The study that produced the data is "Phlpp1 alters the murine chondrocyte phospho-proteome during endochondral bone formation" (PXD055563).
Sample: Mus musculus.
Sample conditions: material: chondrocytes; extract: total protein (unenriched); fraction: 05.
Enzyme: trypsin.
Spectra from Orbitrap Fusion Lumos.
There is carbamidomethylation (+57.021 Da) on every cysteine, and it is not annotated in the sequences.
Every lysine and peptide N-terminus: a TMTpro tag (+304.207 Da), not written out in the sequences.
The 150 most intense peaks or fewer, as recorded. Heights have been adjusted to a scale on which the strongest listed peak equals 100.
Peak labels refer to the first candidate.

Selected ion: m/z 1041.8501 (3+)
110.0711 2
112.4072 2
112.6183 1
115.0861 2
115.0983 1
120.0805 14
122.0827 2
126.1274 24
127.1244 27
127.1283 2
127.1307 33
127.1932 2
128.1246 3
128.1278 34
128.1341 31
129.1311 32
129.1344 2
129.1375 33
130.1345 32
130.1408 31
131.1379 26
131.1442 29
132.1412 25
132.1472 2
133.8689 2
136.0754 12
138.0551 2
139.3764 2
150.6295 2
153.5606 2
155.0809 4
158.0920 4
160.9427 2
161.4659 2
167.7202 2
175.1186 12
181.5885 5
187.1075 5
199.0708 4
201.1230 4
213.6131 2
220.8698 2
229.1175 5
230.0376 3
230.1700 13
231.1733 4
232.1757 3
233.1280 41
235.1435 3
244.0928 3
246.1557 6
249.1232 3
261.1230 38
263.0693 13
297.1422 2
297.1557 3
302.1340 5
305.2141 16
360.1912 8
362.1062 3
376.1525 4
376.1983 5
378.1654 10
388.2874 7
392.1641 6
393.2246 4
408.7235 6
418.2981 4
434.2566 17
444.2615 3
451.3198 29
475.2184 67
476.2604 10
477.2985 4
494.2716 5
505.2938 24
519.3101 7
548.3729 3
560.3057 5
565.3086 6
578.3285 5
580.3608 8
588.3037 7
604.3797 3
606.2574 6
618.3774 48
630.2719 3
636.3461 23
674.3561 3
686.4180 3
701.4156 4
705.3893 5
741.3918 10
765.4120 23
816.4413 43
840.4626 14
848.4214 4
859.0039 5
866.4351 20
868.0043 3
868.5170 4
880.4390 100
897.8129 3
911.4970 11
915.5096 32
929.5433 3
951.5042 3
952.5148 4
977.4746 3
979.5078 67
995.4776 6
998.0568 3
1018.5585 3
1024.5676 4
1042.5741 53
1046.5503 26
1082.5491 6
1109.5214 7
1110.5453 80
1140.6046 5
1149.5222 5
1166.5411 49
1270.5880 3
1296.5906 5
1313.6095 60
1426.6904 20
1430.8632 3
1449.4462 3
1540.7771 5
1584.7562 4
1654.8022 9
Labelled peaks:
175.12  y1
246.16  y2
393.22  y3
494.27  y4
565.31  y5
636.35  y6
866.44  y8
995.48  y9
1109.52  y10
1166.54  y11
1313.61  y12
1426.69  y13
1654.80  y15
434.26  b1
505.29  b2
618.38  b3
765.41  b4
880.44  b5
979.51  b6
1110.55  b7
1584.76  b11
158.09  y1-NH3
376.20  y3-NH3
476.26  y4-H2O
848.42  y8-H2O
977.47  y9-H2O
1149.52  y11-NH3
1296.59  y12-NH3
701.42  b4-CH4SO
816.44  b5-CH4SO
915.51  b6-CH4SO
1046.55  b7-CH4SO
477.30  a2
1082.55  a7
201.12  internal-DI-CO
229.12  internal-DI
233.13  internal-PY-CO
244.09  internal-NE
249.12  internal-TF
261.12  internal-PY
263.07  internal-M(+15.99)D
302.13  internal-TEA
360.19  internal-PYV
376.15  internal-LM(+15.99)D
378.17  internal-YVD
392.16  internal-MPY
475.22  internal-LM(+15.99)DV
588.30  internal-PYVDI
120.08  imm. F
136.08  imm. Y
305.21  whole tag
126.13  reporter ion
127.12  reporter ion
127.13  reporter ion
127.13  reporter ion
128.12  reporter ion
128.13  reporter ion
128.13  reporter ion
129.13  reporter ion
129.13  reporter ion
129.14  reporter ion
130.13  reporter ion
130.14  reporter ion
131.14  reporter ion
131.14  reporter ion
132.14  reporter ion
132.15  reporter ion
Proposed peptide: EALM(+15.99)DVMPYVDILFGNETEAATFAR (confidence 99%)
Calculated monoisotopic mass: 3122.5265 Da | Mass error: +0.6 ppm | Protein match: Adenosine kinase (Adk, P55264) | Position in protein: 224-248 | Stretches of unproven order: P8-V10, T18-E19